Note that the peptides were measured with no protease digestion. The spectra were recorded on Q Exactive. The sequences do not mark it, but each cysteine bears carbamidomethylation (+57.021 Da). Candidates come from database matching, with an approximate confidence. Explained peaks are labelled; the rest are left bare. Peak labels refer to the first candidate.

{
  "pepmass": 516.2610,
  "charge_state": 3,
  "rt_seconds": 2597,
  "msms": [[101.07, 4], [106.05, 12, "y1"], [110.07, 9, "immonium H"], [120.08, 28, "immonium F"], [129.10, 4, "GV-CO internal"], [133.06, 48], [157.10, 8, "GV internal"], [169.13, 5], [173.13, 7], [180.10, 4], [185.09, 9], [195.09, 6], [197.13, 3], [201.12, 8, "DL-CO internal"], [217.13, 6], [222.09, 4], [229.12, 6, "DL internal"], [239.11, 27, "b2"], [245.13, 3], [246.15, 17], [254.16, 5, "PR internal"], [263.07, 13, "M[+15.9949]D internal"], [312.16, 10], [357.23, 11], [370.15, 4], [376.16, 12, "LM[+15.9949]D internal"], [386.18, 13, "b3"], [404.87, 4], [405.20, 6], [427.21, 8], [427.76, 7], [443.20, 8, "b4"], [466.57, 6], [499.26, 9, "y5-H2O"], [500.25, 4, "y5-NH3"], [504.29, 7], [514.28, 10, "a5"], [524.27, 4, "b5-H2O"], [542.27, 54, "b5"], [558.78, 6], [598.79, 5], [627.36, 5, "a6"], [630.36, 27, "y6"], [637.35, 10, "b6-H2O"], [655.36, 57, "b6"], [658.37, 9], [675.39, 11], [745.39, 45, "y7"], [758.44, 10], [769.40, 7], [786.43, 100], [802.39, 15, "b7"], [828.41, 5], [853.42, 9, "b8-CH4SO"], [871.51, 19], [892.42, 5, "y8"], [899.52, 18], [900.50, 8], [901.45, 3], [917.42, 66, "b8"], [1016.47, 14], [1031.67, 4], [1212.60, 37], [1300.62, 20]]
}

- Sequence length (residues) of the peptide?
  14 residues.

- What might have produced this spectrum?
  THFGVLM[+15.9949]DLPRSAS
How sure: near certain, 99%

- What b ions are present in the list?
  b2, b3, b4, b5, b6, b7 and b8.

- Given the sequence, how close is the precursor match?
  Referenced to the computed m/z of 516.2609, the error is +0.1 ppm.